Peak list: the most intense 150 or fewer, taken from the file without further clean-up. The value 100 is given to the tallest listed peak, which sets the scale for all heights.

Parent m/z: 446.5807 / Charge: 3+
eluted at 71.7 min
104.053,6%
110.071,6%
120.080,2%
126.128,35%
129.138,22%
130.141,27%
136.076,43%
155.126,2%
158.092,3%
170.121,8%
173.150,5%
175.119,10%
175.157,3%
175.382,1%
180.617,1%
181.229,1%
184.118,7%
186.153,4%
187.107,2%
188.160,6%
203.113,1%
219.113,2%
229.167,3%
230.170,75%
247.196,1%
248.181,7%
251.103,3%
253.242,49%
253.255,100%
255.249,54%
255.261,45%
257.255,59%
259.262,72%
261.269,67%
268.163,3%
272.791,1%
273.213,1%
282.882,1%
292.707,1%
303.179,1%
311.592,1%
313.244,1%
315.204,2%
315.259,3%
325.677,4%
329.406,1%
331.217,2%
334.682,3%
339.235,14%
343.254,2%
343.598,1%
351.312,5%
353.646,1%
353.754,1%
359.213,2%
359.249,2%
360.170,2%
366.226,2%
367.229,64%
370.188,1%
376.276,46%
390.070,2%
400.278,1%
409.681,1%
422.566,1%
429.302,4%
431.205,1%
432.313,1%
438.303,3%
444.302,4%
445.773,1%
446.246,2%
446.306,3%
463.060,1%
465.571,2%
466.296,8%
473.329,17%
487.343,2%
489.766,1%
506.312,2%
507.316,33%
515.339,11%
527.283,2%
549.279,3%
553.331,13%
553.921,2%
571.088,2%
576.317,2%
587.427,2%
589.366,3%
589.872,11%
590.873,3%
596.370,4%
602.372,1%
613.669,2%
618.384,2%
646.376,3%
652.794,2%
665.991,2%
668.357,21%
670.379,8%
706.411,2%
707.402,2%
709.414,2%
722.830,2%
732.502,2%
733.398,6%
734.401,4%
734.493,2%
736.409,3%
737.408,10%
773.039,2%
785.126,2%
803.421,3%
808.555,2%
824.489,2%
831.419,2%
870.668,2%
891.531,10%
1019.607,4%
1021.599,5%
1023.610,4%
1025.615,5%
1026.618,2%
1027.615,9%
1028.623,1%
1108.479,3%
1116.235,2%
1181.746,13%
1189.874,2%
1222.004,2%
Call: [+229.1629]-HVSDYMK[+229.1629]
Estimated probability: 0.99
Alternative assignments: -
Modifications: a TMT 6/10/11-plex tag on the N-terminus and a TMT 6/10/11-plex tag on K7; Theoretical neutral mass: 1336.7215 Da; Precursor error: -0.9 ppm; Explained intensity: 37%; Cleavages seen: 6 of 6; Neutral mass: 1336.720 Da; Residues whose order the peaks leave open: none
Fragment assignments: cleaved tag = 230.170, b1 = 367.229, y1 = 376.276, imm(Y) = 136.076, tag reporter = 126.128, y2 = 507.316, tag reporter = 130.141, tag reporter = 129.138, b4 = 668.357, a1 = 339.235, b3 = 553.331, b2 = 466.296, y3 = 670.379, b1²⁺ = 184.118, imm(H) = 110.071, imm(M) = 104.053, b4-H2O²⁺ = 325.677, a5 = 803.421, b4²⁺ = 334.682, a2 = 438.303, b3-H2O²⁺ = 268.163, b5 = 831.419, y1-NH3 = 359.249

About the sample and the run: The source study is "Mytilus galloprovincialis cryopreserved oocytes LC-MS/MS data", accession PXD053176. The sample was taken from Mytilus galloprovincialis. Conditions of this sample: material: oocytes; multiplexed conditions: seawater control, DMSO 1.5 M, ethylene glycol 1.5 M, each cryoprotectant with flash freezing or monitored slow freezing; fraction: 7. The protease here was trypsin. Mass spectrometer: LTQ Orbitrap Elite.